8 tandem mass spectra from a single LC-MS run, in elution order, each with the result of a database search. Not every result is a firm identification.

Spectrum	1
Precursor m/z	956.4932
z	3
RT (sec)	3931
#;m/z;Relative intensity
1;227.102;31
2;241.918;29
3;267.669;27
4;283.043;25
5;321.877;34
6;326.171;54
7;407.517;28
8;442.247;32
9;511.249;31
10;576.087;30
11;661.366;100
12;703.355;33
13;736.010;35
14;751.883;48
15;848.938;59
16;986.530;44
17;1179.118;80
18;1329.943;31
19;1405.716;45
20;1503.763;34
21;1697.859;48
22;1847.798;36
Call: GQPEVPPGLPAQPPPPPPPAGGSSGGGDKPK [low]
Fragment assignments: 1405.716 y16, 703.355 y16^2+, 751.883 y17^2+, 848.938 y19^2+, 1179.118 y26^2+, 511.249 b5, 326.171 int(PEV)

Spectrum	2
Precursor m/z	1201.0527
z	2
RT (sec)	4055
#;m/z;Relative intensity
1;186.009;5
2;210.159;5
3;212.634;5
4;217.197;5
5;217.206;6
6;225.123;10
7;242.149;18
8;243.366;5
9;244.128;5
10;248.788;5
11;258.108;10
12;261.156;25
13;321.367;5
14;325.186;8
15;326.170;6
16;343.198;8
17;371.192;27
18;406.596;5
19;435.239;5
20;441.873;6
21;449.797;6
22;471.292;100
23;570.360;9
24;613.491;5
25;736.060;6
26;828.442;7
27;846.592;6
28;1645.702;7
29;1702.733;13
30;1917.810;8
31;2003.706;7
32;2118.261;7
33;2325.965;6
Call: LQELSQGGEEDEEEEEVPINK [fairly high]
Modifications: none
Molecular formula: C99H157N25O44
From protein: Non-muscle caldesmon-like (lsp1a, A0A671U8L8)
Order taken from the database: L1-Q2, S5-Q6, G8-E14, P18-I19, N20-K21
Fragment assignments: 261.156 y2, 471.292 y4, 570.360 y5, 828.442 y7, 1645.702 y14, 1702.733 y15, 1917.810 y17, 242.149 b2, 371.192 b3, 244.128 y2-17, 225.123 b2-17, 343.198 a3, 258.108 int(QE), 325.186 int(PIN), 326.170 int(EVP)

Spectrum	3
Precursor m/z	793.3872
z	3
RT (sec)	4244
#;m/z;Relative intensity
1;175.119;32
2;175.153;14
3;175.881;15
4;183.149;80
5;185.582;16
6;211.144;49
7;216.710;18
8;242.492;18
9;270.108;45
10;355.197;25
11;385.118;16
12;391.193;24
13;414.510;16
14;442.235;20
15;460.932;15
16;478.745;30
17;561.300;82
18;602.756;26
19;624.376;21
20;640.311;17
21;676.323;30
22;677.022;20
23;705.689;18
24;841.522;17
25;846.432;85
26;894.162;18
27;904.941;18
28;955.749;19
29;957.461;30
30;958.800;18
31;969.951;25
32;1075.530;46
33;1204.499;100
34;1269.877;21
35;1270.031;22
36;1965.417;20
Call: GTAPLMGTDKETTTQGLDGLSER [fairly high]
Modifications: none
Molecular formula: C97H164N28O39S
From protein: Fructose-bisphosphate aldolase B (aldob, P53447)
Order taken from the database: G1-L5, M6-T13, T14-Q15, G16-L17, G19-L20, S21-E22
Fragment assignments: 175.119 y1, 391.193 y3, 561.300 y5, 676.323 y6, 846.432 y8, 1075.530 y10, 969.951 y18^2+, 957.461 y9-17, 478.745 y9-18^2+

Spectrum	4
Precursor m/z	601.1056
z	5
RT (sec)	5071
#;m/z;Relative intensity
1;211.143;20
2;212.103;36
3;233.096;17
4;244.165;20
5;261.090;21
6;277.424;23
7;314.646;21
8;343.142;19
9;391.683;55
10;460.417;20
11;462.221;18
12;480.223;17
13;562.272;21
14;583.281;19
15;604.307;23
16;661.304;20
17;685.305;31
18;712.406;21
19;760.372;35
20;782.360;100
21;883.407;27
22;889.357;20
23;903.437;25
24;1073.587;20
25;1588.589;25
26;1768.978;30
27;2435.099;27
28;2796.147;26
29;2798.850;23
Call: ALSDHHVYLEGTLLKPNMVTPGHSC[Carbamidomethyl]PK [fairly high]
Modifications: carbamidomethylation on C25
Molecular formula: C132H209N37O39S2
From protein: Fructose-bisphosphate aldolase B (aldob, P53447)
Order taken from the database: A1-H6, L9-E10, G11-V19, H23-C25, P26-K27
Fragment assignments: 244.165 y2, 314.646 y5^2+, 685.305 y6, 782.360 y7, 391.683 y7^2+, 883.407 y8, 661.304 b6, 760.372 b7, 462.221 b8^2+, 583.281 b10^2+, 212.103 int(PN), 343.142 int(PNM)

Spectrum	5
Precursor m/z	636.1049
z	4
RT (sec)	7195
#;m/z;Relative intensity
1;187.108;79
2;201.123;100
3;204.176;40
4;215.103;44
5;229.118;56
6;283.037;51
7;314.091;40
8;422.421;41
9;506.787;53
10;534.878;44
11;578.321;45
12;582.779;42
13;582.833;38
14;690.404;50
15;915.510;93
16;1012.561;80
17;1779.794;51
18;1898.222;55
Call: VETGVLKPGMVVTFAPPQLTTEVK [low]
Fragment assignments: 690.404 y6, 915.510 y8, 229.118 b2, 1012.561 b10, 506.787 b10^2+, 201.123 a2

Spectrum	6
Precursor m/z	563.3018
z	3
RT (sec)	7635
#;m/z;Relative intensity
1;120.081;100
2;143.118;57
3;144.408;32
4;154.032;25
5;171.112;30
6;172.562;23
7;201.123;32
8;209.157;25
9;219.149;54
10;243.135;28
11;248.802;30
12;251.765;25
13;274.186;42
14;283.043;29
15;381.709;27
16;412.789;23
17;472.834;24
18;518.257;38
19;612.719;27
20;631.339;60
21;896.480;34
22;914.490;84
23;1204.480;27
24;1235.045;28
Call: AVFVDLEPSVIDEVR [fairly high]
Modifications: none
Molecular formula: C76H122N18O25
Order taken from the database: A1-V2, F3-E7, P8-V10, D12-E13, V14-R15
Fragment assignments: 274.186 y2, 518.257 y4, 631.339 y5, 914.490 y8, 171.112 b2, 896.480 y8-18, 143.118 a2, 243.135 int(LE), 120.081 immonium F

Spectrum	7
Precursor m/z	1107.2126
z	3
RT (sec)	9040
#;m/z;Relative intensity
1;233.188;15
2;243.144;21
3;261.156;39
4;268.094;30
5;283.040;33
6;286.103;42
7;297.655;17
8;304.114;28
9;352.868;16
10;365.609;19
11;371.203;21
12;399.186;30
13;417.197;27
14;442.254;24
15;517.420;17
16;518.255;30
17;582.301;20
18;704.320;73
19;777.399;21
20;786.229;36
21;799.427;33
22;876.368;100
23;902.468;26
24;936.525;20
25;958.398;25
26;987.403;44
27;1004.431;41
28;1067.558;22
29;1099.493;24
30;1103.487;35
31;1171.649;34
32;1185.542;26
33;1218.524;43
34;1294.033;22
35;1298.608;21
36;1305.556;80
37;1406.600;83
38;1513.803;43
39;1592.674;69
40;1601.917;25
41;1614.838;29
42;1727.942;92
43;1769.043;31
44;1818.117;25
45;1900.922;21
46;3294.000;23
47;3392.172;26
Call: DSTLIMQLLRDNLTLWTSDVQGDGEEQNK [high]
Modifications: none
Molecular formula: C140H227N39O52S
From protein: 14-3-3 protein epsilon (LOC115593449, A0A671W001)
Order taken from the database: D1-T3, I5-L8, L9-R10, D11-L13, G22-D23, G24-E25, E26-Q27, N28-K29
Fragment assignments: 261.156 y2, 518.255 y4, 704.320 y6, 876.368 y8, 1004.431 y9, 1103.487 y10, 1218.524 y11, 1305.556 y12, 1406.600 y13, 1592.674 y14, 304.114 b3, 417.197 b4, 902.468 b8, 1171.649 b10, 1513.803 b13, 1614.838 b14, 1727.942 b15, 243.144 y2-18, 371.203 y3-18, 987.403 y9-17, 286.103 b3-18, 399.186 b4-18

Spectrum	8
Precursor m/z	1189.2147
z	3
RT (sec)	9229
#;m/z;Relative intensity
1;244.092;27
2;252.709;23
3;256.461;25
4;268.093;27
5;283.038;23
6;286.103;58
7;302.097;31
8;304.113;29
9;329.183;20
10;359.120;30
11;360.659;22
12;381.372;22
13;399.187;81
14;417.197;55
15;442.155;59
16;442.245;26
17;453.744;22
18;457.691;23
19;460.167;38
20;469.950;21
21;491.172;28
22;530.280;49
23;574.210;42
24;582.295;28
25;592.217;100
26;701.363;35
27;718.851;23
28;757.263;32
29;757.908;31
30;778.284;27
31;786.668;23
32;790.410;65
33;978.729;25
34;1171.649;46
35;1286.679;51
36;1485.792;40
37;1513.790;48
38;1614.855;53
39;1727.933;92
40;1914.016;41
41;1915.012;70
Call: DSTLIMQLLRDNLTLWTSENQADEGETGDGEN [fairly high]
Modifications: none
Molecular formula: C147H233N41O60S
From protein: Tyrosine 3-monooxygenase/tryptophan 5-monooxygenase activation protein beta (YWHAB, A0A671XKB9)
Order taken from the database: D1-T3, M6-R10, N12-L13, T17-E24, G25-E26, G28-N32
Fragment assignments: 491.172 y5, 592.217 y6, 778.284 y8, 304.113 b3, 417.197 b4, 530.280 b5, 1171.649 b10, 1286.679 b11, 1513.790 b13, 1614.855 b14, 1727.933 b15, 1914.016 b16, 244.092 y2-18, 302.097 y3-17, 574.210 y6-18, 286.103 b3-18, 399.187 b4-18, 329.183 int(NLT), 359.120 int(GDGE), 1915.012 b16 13C

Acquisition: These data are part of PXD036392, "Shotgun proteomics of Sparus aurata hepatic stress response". Sampled organism(s): Sparus aurata. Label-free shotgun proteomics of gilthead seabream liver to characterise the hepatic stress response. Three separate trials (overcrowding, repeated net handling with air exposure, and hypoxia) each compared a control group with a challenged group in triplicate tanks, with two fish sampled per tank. Liver proteins extracted in urea/thiourea/CHAPS, cleaned up, SP3 digestion with Trypsin/LysC; 500 ng peptides on nanoLC (50 cm C18 EASY-Spray) coupled to Q Exactive, positive-mode DDA top-10 HCD, label-free. Conditions of this sample: material: liver; trial: overcrowding; time: 54 days. Protease used: trypsin. The instrument in this experiment was Q Exactive.